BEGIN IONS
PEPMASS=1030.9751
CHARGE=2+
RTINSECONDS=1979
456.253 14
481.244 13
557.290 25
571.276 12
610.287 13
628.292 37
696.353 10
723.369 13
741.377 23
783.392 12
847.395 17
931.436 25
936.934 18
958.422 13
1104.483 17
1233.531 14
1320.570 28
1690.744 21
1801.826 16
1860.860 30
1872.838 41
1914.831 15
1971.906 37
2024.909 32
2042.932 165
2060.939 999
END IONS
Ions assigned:
456.25: y4
571.28: y5
847.40: y7
1104.48: y9
1233.53: y10
1320.57: y11
1690.74: y15
1860.86: y17
628.29: b7
741.38: b8
1914.83: b18
958.42: y8-17
481.24: b6-18
610.29: b7-18
723.37: b8-18
2060.94: parent
Best candidate: EAGLGAELSEEQFEDTAHK
Conf.: 99%
Mods: none; Molecular formula: C87H133N23O35; Calculated mass: 2059.9334 Da; Matched intensity: 77%; Cleavages seen: 10 of 18; Organism: Caulobacter vibrioides; Neutral mass: 2059.936 Da; Order taken from the database: E1-A2, G3-L4, G5-E7, E11-Q12, F13-E14, T16-H18

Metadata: This sample is of Caulobacter vibrioides NA1000 origin. Sample conditions: strain: NA1000; material: whole cells. Proteins were proteolysed with trypsin. What were the spectra measured on? timsTOF Pro.